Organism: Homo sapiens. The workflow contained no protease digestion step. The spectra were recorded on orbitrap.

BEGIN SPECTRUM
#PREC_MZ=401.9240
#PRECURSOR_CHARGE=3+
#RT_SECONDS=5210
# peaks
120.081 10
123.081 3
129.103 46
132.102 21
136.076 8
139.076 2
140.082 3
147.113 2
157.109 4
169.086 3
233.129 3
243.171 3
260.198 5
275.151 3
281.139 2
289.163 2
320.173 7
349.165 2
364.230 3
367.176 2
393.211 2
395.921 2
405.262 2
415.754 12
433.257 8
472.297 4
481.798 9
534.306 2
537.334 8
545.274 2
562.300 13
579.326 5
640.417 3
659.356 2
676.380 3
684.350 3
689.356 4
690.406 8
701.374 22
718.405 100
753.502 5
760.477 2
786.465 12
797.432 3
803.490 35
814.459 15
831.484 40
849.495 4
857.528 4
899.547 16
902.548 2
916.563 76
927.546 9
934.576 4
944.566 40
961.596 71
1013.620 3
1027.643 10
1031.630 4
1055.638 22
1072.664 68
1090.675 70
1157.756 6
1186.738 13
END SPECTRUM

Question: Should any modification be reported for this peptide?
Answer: None to report.

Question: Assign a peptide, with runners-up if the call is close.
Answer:
1. RYLERLIKL (confident)

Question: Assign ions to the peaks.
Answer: [(132.102, "y1"), (260.198, "y2"), (320.173, "b2"), (433.257, "b3"), (562.300, "b4"), (718.405, "b5"), (831.484, "b6"), (944.566, "b7"), (1072.664, "b8"), (243.171, "y2-NH3"), (753.502, "y6-H2O"), (545.274, "b4-NH3"), (701.374, "b5-NH3"), (814.459, "b6-NH3"), (927.546, "b7-NH3"), (1055.638, "b8-NH3"), (405.262, "a3"), (534.306, "a4"), (690.406, "a5"), (803.490, "a6"), (395.921, "precursor-H2O^3"), (136.076, "imm. Y")]

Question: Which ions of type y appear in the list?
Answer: y1 and y2.

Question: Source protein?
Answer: Thimet oligopeptidase (THOP1, P52888), residues 140 to 148.

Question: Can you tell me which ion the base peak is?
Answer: You are looking at b5 at m/z 718.405, which corresponds to the first 5 residues (RYLER), charge 1+.

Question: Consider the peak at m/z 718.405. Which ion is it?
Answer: The ion b5 gives the peak at m/z 718.405; it corresponds to the first 5 residues (RYLER), charge 1+.